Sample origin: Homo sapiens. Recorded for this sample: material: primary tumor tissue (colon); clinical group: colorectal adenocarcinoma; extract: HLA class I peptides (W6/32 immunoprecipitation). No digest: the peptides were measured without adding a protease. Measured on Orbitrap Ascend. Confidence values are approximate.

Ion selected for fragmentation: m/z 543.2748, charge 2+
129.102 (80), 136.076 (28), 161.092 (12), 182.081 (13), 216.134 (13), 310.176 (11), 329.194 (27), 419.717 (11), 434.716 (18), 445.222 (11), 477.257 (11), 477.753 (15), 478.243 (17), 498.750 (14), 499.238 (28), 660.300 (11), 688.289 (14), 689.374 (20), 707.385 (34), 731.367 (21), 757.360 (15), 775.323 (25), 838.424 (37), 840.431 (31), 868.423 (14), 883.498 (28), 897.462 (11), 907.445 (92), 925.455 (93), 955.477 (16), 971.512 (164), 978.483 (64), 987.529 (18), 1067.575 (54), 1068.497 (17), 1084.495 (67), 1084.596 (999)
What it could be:
1) TARPPPSMSAA (confidence 99%)
Modified residues: none | Calculated mass: 1084.5335 Da | Precursor mass error: +1.4 ppm | Matched intensity: 21% | Bond coverage: 6 of 10 | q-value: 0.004 | Order not fixed by the main ion series: T1-R3, P5-S7
Ion assignments:
161.092: y2
660.300: y7
757.360: y8
329.194: b3
707.385: b7
838.424: b8
419.717: b8++
925.455: b9
498.750: b10++
689.374: b7-H2O
907.445: b9-H2O
978.483: b10-H2O
897.462: a9